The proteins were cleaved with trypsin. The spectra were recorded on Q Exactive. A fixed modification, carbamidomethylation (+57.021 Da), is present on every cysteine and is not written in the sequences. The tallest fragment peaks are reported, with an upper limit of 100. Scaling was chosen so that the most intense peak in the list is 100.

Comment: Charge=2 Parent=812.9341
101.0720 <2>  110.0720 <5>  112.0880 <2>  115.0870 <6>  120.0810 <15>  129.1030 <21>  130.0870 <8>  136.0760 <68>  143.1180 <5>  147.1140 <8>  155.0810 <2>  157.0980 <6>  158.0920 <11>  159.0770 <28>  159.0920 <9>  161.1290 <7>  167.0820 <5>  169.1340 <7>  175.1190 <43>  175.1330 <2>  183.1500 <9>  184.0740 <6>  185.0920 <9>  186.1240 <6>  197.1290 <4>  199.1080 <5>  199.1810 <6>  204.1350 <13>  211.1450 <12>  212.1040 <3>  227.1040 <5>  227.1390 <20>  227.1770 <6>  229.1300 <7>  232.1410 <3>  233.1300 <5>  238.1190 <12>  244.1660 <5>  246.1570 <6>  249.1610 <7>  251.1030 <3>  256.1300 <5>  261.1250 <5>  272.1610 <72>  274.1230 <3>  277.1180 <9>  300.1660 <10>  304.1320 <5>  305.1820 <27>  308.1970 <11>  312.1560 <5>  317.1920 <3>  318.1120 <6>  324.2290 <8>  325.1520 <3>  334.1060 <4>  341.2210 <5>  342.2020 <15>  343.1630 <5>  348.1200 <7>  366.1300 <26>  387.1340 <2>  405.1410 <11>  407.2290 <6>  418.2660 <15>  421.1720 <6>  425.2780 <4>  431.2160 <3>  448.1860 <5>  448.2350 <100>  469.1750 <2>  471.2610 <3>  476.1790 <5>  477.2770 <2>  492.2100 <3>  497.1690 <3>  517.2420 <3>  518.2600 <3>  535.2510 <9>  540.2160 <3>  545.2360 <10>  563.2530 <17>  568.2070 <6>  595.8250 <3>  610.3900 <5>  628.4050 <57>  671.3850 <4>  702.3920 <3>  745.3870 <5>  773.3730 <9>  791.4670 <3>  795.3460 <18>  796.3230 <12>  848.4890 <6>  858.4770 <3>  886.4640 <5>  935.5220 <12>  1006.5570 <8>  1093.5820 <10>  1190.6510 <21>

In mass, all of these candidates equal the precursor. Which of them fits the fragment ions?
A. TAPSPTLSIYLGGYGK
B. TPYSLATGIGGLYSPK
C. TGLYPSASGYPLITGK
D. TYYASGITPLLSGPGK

C
Looking at matched b and y ions, we get 2 for A, 3 for B, 14 for C and 2 for D.

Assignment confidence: confident
Explained peaks:
147.1140	y1
204.1350	y2
305.1820	y3
418.2660	y4
628.4050	y6
791.4670	y7
848.4890	y8
935.5220	y9
1006.5570	y10
1093.5820	y11
1190.6510	y12
595.8250	y12++
159.0770	b2
272.1610	b3
129.1030	y1-H2O
130.0870	y1-NH3
186.1240	y2-H2O
610.3900	y6-H2O
244.1660	a3
238.1190	internal-PSA-H2O
256.1300	internal-PSA
324.2290	internal-PLI
343.1630	internal-PSAS
425.2780	internal-PLIT
136.0760	Y immonium